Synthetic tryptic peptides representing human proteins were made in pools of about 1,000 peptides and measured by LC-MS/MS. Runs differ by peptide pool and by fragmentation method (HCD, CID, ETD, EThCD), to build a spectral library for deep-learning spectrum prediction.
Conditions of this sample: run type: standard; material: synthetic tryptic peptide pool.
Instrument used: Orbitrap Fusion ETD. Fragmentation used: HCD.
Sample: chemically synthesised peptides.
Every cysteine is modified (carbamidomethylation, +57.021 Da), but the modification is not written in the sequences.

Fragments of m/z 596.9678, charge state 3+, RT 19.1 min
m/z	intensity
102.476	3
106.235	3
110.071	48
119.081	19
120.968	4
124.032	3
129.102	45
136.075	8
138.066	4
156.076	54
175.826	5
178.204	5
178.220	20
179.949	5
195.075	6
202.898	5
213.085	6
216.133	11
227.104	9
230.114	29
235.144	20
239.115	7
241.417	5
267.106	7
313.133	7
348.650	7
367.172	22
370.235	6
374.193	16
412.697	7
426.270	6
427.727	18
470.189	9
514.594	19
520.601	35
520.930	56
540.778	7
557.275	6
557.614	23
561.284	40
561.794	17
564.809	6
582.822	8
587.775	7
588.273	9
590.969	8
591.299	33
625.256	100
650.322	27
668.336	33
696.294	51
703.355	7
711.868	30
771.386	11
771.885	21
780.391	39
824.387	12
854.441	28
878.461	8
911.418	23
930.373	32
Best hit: TQHTSLPLSKAPENEH
Conf.: 0.99
Chemical formula: C76H121N23O27; Precursor mass error: +0.8 ppm; Matched intensity: 69%; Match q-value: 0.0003; Precursor neutral mass: 1787.882 Da; Specificity: one end was not made by the enzyme; Order taken from the database: T1-Q2, T4-L6, P7-L8, P12-E15
Annotation:
625.256  y5
520.930  y14^3+i
156.076  y1
696.294  y6
110.071  Imm-H
561.284  y10^2
780.391  y14^2
520.601  y14^3
668.336  b6
711.868  y13^2
230.114  b2
650.322  b6-18
911.418  y8
367.172  b3
771.885  y14-17^2
561.794  y10^2+i
374.193  b7-18^2
824.387  y7
771.386  y14-18^2
216.133  int(SK)
470.189  int(PENE)
227.104  int(PE)
582.822  b11^2
590.969  precursor-18^3
878.461  b8
703.355  y13-17^2
267.106  y2-18
412.697  y7^2
348.650  y6^2
313.133  y5^2
239.115  int(HT)
213.085  b2-17
426.270  int(PLSK)
138.066  y1-18